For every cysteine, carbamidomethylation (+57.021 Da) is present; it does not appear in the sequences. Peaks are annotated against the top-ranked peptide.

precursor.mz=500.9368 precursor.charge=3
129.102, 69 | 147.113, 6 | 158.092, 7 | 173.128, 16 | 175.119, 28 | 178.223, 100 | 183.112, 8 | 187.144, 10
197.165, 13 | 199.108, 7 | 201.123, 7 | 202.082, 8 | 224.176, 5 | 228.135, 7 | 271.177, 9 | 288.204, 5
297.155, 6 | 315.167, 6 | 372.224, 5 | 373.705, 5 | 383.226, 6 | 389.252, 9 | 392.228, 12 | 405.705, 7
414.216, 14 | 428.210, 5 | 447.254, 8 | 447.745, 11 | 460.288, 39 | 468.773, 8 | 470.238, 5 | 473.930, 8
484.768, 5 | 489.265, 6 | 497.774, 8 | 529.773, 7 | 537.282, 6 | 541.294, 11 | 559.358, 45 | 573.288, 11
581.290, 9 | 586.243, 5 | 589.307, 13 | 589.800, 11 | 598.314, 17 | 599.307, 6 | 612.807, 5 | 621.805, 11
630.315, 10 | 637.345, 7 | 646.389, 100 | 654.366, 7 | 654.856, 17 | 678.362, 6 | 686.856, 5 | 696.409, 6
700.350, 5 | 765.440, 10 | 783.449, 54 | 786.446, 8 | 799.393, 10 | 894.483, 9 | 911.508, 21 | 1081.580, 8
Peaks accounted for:
175.119 y1
288.204 y2
389.252 y3
460.288 y4
559.358 y5
646.389 y6
783.449 y7
392.228 y7(2+)
911.508 y8
529.773 y9(2+)
573.288 y10(2+)
630.315 y11(2+)
686.856 y12(2+)
428.210 b7(2+)
158.092 y1-17
271.177 y2-17
372.224 y3-17
765.440 y7-18
383.226 y7-18(2+)
894.483 y8-17
447.254 y8-18(2+)
447.745 y8-17(2+)
497.774 y9-64(2+)
1081.580 y10-64
541.294 y10-64(2+)
598.314 y11-64(2+)
621.805 y11-17(2+)
654.856 y12-64(2+)
224.176 b2-18
700.350 b6-18
202.082 internal NS
228.135 internal LN
297.155 internal LNS-18
315.167 internal LNS
Top candidate: KLNSM[+15.9949]QHSVATLR - 0.99
Theoretical neutral mass: 1499.7878 Da; Mass error: +0.5 ppm; Explained intensity: 57%; Backbone bonds with an ion: 12 of 12; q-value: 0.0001; Order not shown by the fragments: none

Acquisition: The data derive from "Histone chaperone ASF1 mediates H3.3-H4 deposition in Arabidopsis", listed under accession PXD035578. Organism(s): Arabidopsis thaliana. Experimental condition: strain: Col-0; method: IP-MS, 140 min gradient, Orbitrap. Peptides were produced with trypsin as the protease. Fragmentation used: HCD.